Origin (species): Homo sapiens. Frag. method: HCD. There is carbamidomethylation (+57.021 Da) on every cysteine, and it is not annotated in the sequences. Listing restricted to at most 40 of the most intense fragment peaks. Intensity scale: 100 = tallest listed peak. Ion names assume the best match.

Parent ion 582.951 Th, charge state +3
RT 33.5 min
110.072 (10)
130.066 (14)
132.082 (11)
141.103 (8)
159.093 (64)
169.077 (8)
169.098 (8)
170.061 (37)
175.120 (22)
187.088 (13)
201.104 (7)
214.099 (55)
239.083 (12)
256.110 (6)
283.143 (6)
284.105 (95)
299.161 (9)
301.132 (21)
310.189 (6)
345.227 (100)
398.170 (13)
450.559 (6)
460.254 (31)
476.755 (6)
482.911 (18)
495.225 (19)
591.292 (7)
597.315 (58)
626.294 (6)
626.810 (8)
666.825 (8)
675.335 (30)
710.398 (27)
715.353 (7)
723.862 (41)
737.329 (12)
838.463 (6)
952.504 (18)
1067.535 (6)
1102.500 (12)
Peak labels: {"175.120": "y(1) +R", "345.227": "y(3) +GL", "460.254": "y(4) +D", "597.315": "y(5) +H", "299.161": "y(5) 2+", "710.398": "y(6) +L", "838.463": "y(7) +Q", "952.504": "y(8) +N", "476.755": "y(8) 2+", "1067.535": "y(9) +D", "591.292": "y(10) 2+ +N", "626.810": "y(11) 2+ +A", "675.335": "y(12) 2+ +P", "450.559": "y(12) 3+", "723.862": "y(13) 2+ +P", "482.911": "y(13) 3+", "301.132": "b(2) +WN", "666.825": "y(12)-NH3 2+", "715.353": "y(13)-NH3 2+", "284.105": "b(2)-NH3", "141.103": "PA-CO internal", "169.098": "PA internal", "283.143": "PAN internal", "398.170": "PAND internal", "495.225": "PPAND internal", "110.072": "imm. H", "159.093": "imm. W"}
Rank 1: WNPPANDNQLHDGLR
Certainty: 99%
PTMs: none
Calculated monoisotopic mass: 1745.8234 Da
Backbone bonds with an ion: 12 of 14
Protein's organism: Homo sapiens
Neutral mass: 1745.831 Da